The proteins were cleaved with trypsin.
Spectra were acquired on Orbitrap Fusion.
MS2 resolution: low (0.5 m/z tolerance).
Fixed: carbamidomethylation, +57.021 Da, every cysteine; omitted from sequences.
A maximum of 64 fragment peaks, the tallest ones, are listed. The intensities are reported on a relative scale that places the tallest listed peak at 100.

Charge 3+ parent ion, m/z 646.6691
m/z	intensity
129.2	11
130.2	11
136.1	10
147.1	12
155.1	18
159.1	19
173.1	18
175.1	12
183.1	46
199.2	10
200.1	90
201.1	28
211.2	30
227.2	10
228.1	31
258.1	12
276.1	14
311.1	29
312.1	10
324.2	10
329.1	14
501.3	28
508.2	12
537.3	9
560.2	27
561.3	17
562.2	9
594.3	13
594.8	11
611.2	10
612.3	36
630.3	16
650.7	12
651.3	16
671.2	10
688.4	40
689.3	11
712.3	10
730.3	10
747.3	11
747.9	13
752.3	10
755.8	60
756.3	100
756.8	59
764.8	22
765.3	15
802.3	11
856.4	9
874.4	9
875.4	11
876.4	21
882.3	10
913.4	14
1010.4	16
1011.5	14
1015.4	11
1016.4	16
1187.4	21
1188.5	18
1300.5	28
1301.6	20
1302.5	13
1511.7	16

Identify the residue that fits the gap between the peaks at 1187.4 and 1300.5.
A difference of 113.1 is observed; it matches leucine or isoleucine (L/I), residue mass 113.1.

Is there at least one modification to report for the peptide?
Negative.

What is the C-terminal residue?
Lysine, K.

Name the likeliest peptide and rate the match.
{"NITVPILGDNRDEPQEK": 0.99}

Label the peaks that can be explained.
mz,ion
756.3,y13(2+)
200.1,a2
612.3,y5-H2O
228.1,b2
211.2,b2-NH3
311.1,b3-H2O
1300.5,y11
501.3,y4
1187.4,y10
1301.6,y11 iso1
1188.5,y10 iso1
651.3,y11(2+)
630.3,y5
276.1,y2
329.1,b3
594.3,y10(2+)
508.2,y8(2+) or b5-NH3
258.1,y2-H2O
147.1,y1
1015.4,y8
856.4,y15(2+)